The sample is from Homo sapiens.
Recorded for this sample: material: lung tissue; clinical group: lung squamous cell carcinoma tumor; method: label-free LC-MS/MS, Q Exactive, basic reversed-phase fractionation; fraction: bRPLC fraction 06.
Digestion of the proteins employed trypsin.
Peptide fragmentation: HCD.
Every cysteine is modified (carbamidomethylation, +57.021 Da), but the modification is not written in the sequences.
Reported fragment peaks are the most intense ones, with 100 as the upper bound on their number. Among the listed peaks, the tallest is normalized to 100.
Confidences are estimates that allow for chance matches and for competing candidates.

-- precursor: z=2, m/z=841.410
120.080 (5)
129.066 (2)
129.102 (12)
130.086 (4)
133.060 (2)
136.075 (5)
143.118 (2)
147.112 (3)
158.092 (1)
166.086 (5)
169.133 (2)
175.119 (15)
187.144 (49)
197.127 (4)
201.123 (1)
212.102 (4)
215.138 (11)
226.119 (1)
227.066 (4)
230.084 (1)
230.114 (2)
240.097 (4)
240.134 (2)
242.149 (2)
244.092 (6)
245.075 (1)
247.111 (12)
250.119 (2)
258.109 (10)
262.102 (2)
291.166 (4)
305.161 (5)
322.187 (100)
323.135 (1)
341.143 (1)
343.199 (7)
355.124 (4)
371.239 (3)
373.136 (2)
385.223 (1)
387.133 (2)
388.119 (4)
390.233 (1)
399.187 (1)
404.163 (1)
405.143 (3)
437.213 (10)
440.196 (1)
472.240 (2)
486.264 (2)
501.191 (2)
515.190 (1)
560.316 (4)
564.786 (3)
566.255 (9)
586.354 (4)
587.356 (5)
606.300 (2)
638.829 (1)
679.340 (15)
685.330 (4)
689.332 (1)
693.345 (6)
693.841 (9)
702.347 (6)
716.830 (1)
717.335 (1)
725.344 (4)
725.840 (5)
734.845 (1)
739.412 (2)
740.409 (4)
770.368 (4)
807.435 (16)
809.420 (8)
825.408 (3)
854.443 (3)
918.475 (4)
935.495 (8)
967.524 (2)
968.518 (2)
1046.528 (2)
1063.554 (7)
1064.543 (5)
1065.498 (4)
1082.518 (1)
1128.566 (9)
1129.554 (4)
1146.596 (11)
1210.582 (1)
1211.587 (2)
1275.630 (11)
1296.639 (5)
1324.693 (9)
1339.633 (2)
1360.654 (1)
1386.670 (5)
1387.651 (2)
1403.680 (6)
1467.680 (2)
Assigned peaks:
  175.119 y1 +R
  322.187 y2 +F
  437.213 y3 +D
  566.255 y4 +E
  679.340 y5 +L
  807.435 y6 +K
  935.495 y7 +Q
  1063.554 y8 +Q
  1210.582 y9 +M(ox)
  1339.633 y10 +E
  1467.680 y11 +Q
  215.138 b2 +TI
  343.199 b3 +Q
  472.240 b4 +E
  1360.654 b11
  158.092 y1-NH3
  305.161 y2-NH3
  918.475 y7-NH3
  1046.528 y8-NH3
  1146.596 y9-CH4SO
  1275.630 y10-CH4SO
  1403.680 y11-CH4SO
  725.344 y11-H2O²⁺
  725.840 y11-NH3²⁺
  197.127 b2-H2O
  1296.639 b11-CH4SO
  187.144 a2
  227.066 int ED-H2O
  230.114 int QE-CO
  240.097 int QE-H2O
  242.149 int IQ
  245.075 int ED
  258.109 int QE
  387.133 int QEM(ox)-H2O
  405.143 int QEM(ox)
  120.080 Imm-F
  1211.587 y9 M+1
Peptide call: TIQEM(ox)QQKLEDFR (highly likely, 90%)
Modifications: oxidation on M5
Calculated monoisotopic mass: 1680.8141 Da
Explained intensity: 62%
Backbone bonds with an ion: 11 of 12